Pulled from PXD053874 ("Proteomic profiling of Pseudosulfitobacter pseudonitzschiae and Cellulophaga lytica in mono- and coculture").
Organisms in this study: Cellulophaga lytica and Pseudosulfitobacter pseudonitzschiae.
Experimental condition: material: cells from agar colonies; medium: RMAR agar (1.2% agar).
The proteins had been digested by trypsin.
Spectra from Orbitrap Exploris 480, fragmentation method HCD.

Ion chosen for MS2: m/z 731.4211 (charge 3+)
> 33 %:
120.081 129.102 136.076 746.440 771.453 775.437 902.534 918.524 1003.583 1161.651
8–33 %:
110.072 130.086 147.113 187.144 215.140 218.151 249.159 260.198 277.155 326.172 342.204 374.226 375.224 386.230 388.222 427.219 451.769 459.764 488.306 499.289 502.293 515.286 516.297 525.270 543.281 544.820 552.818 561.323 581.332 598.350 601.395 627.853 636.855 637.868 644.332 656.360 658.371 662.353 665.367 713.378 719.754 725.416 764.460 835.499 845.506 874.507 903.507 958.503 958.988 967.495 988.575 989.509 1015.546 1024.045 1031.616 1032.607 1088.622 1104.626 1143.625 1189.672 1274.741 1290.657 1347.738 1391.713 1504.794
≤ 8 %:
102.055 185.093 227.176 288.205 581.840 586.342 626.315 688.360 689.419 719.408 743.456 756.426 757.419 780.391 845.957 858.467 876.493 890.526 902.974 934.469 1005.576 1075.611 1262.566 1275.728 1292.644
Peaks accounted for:
  147.113 y(1) +K
  218.151 y(2) +A
  561.323 y(5) +TEL
  689.419 y(6) +K
  746.440 y(7) +G
  845.506 y(8) +V
  902.534 y(9) +G
  451.769 y(9)²⁺
  1003.583 y(10) +T
  502.293 y(10)²⁺
  1104.626 y(11) +T
  552.818 y(11)²⁺
  1161.651 y(12) +G
  581.332 y(12)²⁺
  1274.741 y(13) +L
  637.868 y(13)²⁺
  658.371 b(6)
  771.453 b(7) +L
  386.230 b(7)²⁺
  918.524 b(8) +F
  459.764 b(8)²⁺
  1031.616 b(9) +L
  516.297 b(9)²⁺
  1088.622 b(10) +G
  544.820 b(10)²⁺
  1189.672 b(11) +T
  1347.738 b(13) +TG
  129.102 y(1)-H2O
  130.086 y(1)-NH3
  1143.625 y(12)-H2O
  876.493 y(17)-NH3²⁺
  586.342 b(11)-H2O²⁺
  636.855 b(12)-H2O²⁺
  665.367 b(13)-H2O²⁺
  858.467 b(17)-NH3²⁺
  743.456 a(7)
  890.526 a(8)
  725.416 parent-H2O³⁺
  102.055 imm E
  120.081 imm F
Likeliest peptide: RPIGSFLFLGTTGVGKTELAK
Match confidence: 99%
Next best: none
Calculated mass: 2191.2365 Da
Bond coverage: 13 of 20
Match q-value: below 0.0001
Protein: Chaperone protein ClpB (clpB, F0R9X4)
Position in protein: 594-614
Order taken from the database: R1-F6, T17-L19